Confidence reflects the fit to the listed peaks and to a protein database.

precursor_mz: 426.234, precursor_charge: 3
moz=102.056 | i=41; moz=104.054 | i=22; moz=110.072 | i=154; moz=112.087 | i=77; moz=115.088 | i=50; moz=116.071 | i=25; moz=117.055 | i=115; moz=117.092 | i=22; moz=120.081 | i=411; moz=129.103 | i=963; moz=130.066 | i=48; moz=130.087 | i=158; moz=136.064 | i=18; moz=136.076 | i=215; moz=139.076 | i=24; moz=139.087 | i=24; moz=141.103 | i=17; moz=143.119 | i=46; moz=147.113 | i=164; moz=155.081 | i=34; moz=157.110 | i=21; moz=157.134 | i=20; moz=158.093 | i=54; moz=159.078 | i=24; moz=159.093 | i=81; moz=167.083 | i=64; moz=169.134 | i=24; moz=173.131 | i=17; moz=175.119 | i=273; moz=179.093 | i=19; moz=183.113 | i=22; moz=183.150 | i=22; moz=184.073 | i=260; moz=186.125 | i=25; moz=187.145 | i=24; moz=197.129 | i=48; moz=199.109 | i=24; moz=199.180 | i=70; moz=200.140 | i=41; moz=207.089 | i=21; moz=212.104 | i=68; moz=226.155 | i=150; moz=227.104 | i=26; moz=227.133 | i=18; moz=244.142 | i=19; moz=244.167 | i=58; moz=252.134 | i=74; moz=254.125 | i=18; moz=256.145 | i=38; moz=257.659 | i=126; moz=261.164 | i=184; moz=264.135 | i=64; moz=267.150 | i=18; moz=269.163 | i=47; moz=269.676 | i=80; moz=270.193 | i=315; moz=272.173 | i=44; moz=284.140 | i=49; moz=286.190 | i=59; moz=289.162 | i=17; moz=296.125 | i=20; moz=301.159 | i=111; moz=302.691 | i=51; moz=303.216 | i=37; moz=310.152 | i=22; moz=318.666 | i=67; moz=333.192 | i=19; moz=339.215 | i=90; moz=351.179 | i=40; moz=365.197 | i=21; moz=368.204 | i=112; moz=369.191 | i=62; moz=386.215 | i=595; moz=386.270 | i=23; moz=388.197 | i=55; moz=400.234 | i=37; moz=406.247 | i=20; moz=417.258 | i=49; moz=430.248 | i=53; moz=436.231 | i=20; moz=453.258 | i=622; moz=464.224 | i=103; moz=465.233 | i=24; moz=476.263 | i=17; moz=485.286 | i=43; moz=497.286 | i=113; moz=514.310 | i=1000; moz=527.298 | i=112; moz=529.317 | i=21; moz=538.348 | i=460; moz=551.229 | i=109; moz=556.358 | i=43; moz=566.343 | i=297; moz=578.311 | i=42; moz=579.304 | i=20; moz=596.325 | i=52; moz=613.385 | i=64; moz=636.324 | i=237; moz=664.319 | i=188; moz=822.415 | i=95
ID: RLS(+79.97)NIVPNRK (prob. 99%)
Modifications: phosphorylation on S3; Formula: C51H94N19O17P; Calculated mass: 1275.6813 Da; Matched intensity: 46%; Source protein: ADF-H domain-containing protein (NCU00432, U9W3H7); Residues: 1069-1078; Species: Neurospora crassa; Measured neutral mass: 1275.680 Da
Ions assigned:
112.09 → imm R-NH3
129.10 → y1-H2O
130.09 → y1-NH3
147.11 → y1
227.13 → b4-H3PO4^2
257.66 → y4^2
270.19 → b2
286.19 → y2-NH3
303.22 → y2
339.22 → b3-H3PO4
368.20 → internal PNR
400.23 → y3-NH3
417.26 → y3
453.26 → b4-H3PO4
497.29 → y4-NH3
514.31 → y4
551.23 → b4
566.34 → b5-H3PO4
613.39 → y5
636.32 → a5
664.32 → b5

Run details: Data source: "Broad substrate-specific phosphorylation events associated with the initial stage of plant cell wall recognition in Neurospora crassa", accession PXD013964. Sample: Neurospora crassa. Sample conditions: strain: FGSC 2489; genotype: wild type; medium: Vogel's salts, pre-grown on 2% sucrose; treatment: glucomannodextrins; dose: 2 mM; time: 2 minute; extract: IMAC phosphopeptide enrichment. For digestion, trypsin was used. Note that the instrument was Q Exactive.